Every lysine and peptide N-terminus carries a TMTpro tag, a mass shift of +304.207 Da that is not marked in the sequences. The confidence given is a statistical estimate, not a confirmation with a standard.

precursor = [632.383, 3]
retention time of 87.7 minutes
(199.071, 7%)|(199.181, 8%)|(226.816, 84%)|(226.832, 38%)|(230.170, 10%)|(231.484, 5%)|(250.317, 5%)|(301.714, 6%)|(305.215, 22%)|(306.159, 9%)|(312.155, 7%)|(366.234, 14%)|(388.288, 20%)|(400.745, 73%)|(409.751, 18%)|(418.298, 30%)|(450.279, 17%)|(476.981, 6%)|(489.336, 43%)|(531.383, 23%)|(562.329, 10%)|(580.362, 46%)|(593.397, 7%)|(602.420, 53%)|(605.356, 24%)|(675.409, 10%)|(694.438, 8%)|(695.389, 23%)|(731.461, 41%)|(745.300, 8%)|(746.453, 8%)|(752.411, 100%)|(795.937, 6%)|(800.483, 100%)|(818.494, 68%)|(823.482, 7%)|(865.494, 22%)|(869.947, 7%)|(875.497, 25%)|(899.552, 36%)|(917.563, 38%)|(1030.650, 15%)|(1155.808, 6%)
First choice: IALESVLLGDKE
Posterior probability: 0.99
Modified residues: only the fixed ones; Monoisotopic mass: 1894.1272 Da; Intensity explained: 59%; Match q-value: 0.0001; Residues the ladder does not order: K11-E12
Fragment ions: 305.215 cleaved tag, 418.298 b1, 489.336 b2, 580.362 y2, 602.420 b3, 605.356 int(GDK), 695.389 y3, 731.461 b4, 752.411 y4, 800.483 b5-H2O, 818.494 b5, 865.494 y5, 899.552 b6-H2O, 917.563 b6, 1030.650 b7
Likely also present: WALAEVVETAKA (3+), giving 562.329 b2, 593.397 y3, 694.438 y4, 746.453 b4, 823.482 y5, 875.497 b5

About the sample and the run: Protease for the digest: trypsin. The mass spectrometer used for acquisition was Orbitrap Fusion Lumos.